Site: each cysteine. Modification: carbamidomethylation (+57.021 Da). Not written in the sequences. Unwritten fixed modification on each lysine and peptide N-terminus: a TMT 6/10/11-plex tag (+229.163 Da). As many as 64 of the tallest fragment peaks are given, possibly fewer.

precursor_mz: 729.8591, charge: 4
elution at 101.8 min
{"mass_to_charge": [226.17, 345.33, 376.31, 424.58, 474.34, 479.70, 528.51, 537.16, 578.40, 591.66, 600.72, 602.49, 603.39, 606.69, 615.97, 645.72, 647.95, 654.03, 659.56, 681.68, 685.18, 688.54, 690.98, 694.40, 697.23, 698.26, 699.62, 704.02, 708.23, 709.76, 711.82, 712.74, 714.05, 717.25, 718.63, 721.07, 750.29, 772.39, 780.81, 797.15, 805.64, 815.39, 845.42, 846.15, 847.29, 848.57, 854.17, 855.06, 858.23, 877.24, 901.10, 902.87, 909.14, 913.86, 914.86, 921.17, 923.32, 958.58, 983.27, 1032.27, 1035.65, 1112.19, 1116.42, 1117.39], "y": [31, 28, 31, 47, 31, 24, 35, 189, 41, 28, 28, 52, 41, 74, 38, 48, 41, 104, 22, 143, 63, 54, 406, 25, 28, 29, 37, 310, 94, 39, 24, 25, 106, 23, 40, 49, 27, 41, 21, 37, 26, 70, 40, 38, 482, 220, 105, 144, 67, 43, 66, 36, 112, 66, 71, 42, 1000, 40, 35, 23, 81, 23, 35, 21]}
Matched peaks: y3+ (345.33) | y4+ (474.34) | y6+ (750.29) | y7+ (847.29) | y9++ (537.16) | b3+ (578.40) | b13++ (923.32) | b15++ (1035.65) | b15+++ (690.98) | y11-H2O++ (654.03) | b4-NH3+ (708.23) | b12++ or b5+ (854.17) | b21-H2O+++ or b21-NH3+++ (909.14)
Peptide matches:
#1 GYQFEEENPLRDHPQPFEEGLR (0.99)
Modifications: only the fixed ones; Formula: C127[13C]4H191N34[15N]O41; Theoretical neutral mass: 2915.4041 Da; Explained intensity: 50%; Bonds covered: 6 of 21; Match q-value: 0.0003; Protein: Peroxisomal targeting signal 1 receptor (PEX5, P50542); Organism: Homo sapiens; Measured neutral mass: 2915.407 Da; Order not fixed by the main ion series: G1-Q3, F4-H13, P14-Q15, F17-E18, G20-R22

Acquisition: Origin (species): Homo sapiens. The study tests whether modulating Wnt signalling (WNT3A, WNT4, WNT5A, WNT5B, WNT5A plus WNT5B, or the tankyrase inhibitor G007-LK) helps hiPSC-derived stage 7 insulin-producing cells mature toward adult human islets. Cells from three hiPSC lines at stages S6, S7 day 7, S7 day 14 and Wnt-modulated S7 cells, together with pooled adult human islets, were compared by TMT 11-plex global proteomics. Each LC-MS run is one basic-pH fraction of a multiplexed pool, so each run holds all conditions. Sample conditions: run type: fraction series; material: hiPSC-derived pancreatic endocrine cells and adult pancreatic islets (mixed in TMT pool); extract: basic pH reversed-phase peptide fraction. The protease used was trypsin. The fragmentation method was CID, and the measurements were made on Orbitrap Fusion. The fragment scans are low resolution (about ±0.5 m/z).